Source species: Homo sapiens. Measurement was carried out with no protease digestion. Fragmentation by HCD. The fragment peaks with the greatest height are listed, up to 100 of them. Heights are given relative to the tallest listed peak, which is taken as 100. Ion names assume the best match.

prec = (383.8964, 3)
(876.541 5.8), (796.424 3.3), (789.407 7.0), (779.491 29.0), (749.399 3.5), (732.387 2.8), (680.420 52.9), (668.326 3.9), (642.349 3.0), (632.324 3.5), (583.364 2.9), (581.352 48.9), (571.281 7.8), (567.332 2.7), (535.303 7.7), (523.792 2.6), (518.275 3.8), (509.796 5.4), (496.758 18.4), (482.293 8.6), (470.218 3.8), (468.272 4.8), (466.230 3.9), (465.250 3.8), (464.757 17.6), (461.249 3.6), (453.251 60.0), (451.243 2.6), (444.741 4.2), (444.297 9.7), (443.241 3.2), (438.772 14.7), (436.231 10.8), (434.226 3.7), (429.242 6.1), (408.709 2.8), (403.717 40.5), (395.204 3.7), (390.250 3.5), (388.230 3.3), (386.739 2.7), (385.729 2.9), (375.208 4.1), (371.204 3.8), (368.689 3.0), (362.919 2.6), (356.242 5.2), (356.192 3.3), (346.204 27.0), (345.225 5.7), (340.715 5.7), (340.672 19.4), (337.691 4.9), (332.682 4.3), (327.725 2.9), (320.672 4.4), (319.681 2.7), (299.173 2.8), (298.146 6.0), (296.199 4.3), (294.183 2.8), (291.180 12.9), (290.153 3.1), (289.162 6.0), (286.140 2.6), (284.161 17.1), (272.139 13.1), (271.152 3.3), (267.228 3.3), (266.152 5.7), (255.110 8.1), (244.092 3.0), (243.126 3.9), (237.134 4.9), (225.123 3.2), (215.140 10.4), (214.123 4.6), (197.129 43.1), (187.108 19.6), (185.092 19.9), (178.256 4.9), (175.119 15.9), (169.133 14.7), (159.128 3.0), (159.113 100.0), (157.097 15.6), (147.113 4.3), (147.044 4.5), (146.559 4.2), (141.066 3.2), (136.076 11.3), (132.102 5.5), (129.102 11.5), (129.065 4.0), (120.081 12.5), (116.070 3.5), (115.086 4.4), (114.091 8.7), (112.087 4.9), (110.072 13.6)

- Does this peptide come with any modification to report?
  None to report.

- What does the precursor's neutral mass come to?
  1148.667 Da, found by subtracting 1.00728 from the m/z and multiplying the difference by 3.

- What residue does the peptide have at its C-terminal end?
  Leucine or isoleucine, i.e. L/I.

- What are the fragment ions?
  159.113 → a2+
680.420 → y6+
581.352 → y5+
779.491 → y7+
187.108 → b2+
284.161 → int(VSP)
438.772 → y8++
110.072 → imm. H
291.180 → y5++
444.297 → y4+
114.091 → y1-H2O+
482.293 → y9++
876.541 → y8+
345.225 → y3+
340.715 → y6++
266.152 → int(VSP-H2O)
132.102 → y1+
509.796 → b10++
112.087 → imm. R-NH3
296.199 → int(PVV)
390.250 → y7++

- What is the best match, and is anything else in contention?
  SVSPVVHVRGL
P(correct): 0.99

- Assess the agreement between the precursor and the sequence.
  theoretical_mz=383.8961; error=+0.7 ppm.

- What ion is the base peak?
  The peak at m/z 159.113 is the ion a2+, which here means the first 2 residues (SV), charge 1+, minus CO.

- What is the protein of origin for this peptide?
  Heterogeneous nuclear ribonucleoprotein L-like (HNRNPLL, Q8WVV9), residues 73 to 83.

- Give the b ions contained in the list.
  b2 and b10.